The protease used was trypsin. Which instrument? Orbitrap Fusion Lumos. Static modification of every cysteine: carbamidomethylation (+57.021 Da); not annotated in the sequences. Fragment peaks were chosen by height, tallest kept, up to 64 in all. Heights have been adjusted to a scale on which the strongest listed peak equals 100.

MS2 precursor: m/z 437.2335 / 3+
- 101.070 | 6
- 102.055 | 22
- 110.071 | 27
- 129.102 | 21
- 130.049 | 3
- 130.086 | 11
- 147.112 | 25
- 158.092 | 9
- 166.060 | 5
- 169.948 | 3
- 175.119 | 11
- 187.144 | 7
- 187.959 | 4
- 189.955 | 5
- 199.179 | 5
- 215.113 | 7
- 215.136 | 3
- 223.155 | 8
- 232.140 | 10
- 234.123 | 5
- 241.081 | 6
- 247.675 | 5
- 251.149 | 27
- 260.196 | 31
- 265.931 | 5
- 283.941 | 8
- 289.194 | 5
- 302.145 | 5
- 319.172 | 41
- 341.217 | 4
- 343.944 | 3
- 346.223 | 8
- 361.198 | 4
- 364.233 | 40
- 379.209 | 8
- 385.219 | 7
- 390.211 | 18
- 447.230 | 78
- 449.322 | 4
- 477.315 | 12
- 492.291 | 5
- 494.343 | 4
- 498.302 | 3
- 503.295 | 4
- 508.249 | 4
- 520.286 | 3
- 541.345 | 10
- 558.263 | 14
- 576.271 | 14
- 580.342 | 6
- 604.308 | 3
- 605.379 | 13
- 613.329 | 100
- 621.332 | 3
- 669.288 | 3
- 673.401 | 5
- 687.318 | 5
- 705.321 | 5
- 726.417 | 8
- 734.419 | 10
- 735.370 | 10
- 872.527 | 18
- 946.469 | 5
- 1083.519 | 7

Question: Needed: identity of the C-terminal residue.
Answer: Arginine, R.

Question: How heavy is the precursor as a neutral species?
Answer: The calculation (m/z − 1.00728) × 3 returns 1308.679 Da.

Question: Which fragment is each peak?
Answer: 175.12 y1 +R | 232.14 y2 +G | 319.17 y3 +S | 390.21 y4 +A | 447.23 y5 +G | 576.27 y6 +E | 705.32 y7 +E | 946.47 y9 +LQ | 1083.52 y10 +H | 364.23 b3 +IIH | 477.32 b4 +L | 605.38 b5 +Q | 734.42 b6 +E | 158.09 y1-NH3 | 215.11 y2-NH3 | 302.15 y3-NH3 | 558.26 y6-H2O | 687.32 y7-H2O | 346.22 b3-H2O | 199.18 a2 | 449.32 a4 | 223.16 int. IH-CO | 251.15 int. IH | 379.21 int. HLQ | 492.29 int. IHLQ | 508.25 int. HLQE | 101.07 immonium Q | 102.06 immonium E | 110.07 immonium H

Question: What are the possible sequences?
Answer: IIHLQEEGASGR
Conf.: almost certain, 99%